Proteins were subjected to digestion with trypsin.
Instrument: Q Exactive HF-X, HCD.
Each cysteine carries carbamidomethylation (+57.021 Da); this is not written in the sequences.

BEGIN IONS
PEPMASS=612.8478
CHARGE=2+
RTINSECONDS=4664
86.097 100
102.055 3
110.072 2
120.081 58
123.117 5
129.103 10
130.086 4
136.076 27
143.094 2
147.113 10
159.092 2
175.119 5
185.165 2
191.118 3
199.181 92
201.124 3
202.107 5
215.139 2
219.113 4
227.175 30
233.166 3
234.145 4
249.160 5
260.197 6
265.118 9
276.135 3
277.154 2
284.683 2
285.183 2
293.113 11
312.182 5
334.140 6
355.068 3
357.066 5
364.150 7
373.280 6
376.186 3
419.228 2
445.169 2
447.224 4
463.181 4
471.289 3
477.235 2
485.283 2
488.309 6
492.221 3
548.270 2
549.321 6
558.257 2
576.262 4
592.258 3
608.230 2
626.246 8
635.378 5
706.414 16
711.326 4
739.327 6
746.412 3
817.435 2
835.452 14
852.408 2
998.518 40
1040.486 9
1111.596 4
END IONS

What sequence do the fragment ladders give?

Precursor at m/z 612.8478 and 2+, hence neutral mass 1223.681 Da.

From a start of water plus a proton (19.018), the y ions read from the C-terminal end:
y1 147.113: +128.095 = K
y2 260.197: +113.084 = L/I
y3 373.280: +113.083 = L/I
y4 488.309: +115.029 = D
y5 635.378: +147.069 = F
y6 706.414: +71.036 = A
y7 835.452: +129.038 = E
y8 998.518: +163.066 = Y
y9 1111.596: +113.078 = L/I
Delta (MH+ - last y): 113.09 = L/I

With a proton (1.007) as the starting point, the b ladder from the N-terminus reads:
b2 227.175: +226.168 = a gap consistent with L/I + L/I
b? 852.408: +625.233 = an unassigned stretch
Difference between MH+ less water and the last b ion: 354.27 = an unassigned stretch

Match = IIYEAFDIIK, mass (calc.) = 1223.680 Da. The steps do not tell L from I, so the letters chosen there are not shown by the ladders.

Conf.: firm, 99%
Peaks accounted for: 147.113 y1 | 260.197 y2 | 373.280 y3 | 488.309 y4 | 635.378 y5 | 706.414 y6 | 835.452 y7 | 998.518 y8 | 1111.596 y9 | 227.175 b2 | 852.408 b7 | 129.103 y1-18 | 130.086 y1-17 | 199.181 a2 | 191.118 AF-28 internal | 219.113 AF internal | 249.160 IY-28 internal | 265.118 YE-28 internal | 277.154 IY internal | 293.113 YE internal | 334.140 AFD internal | 364.150 YEA internal | 376.186 FDI internal | 447.224 AFDI internal | 463.181 EAFD internal | 477.235 IYEA internal | 86.097 imm. L/I | 102.055 imm. E | 120.081 imm. F | 136.076 imm. Y